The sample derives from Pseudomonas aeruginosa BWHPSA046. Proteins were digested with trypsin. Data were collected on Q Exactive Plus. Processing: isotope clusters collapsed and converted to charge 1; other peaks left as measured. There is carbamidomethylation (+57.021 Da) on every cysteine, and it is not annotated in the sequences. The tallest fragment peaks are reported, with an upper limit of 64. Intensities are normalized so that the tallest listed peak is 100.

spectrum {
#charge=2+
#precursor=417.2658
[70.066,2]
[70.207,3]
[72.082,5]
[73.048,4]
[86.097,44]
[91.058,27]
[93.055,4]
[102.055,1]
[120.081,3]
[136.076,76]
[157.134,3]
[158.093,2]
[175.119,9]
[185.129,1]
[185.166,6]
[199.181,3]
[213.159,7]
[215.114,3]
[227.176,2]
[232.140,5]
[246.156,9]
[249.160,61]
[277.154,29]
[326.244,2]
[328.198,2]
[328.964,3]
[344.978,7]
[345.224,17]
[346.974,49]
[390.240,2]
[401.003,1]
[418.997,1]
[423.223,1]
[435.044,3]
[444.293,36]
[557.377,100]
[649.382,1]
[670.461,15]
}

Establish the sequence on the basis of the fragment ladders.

Precursor neutral mass is 832.517 Da (m/z 417.2658, charge state 2+).

Reading the y ions from the C-terminus, with water plus a proton (19.018) as the start:
y1 175.119: +156.101 = R
y2 232.140: +57.021 = G
y3 345.224: +113.084 = L/I
y4 444.293: +99.069 = V
y5 557.377: +113.084 = L/I
y6 670.461: +113.084 = L/I
From the last y ion up to MH+: 163.06 = Y

b series read N-terminus first; origin at a proton (1.007):
b2 277.154: +276.147 = tentatively L/I + Y, order unknown
b3 390.240: +113.086 = L/I

The peptide that matches is YLLVIGR, with a calculated mass of 832.517 Da. The masses do not tell L from I, so that choice is not read from the ladders.

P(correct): 99%
Peaks accounted for: imm. V 72.082 | imm. L/I 86.097 | imm. Y 136.076 | y1-NH3+ 158.093 | y1+ 175.119 | internal LV-CO 185.166 | internal LL-CO 199.181 | internal LV 213.159 | y2-NH3+ 215.114 | internal LL 227.176 | y2+ 232.140 | a2+ 249.160 | b2+ 277.154 | internal LLV 326.244 | y3-NH3+ 328.198 | y3+ 345.224 | b3+ 390.240 | y4+ 444.293 | y5+ 557.377 | y6+ 670.461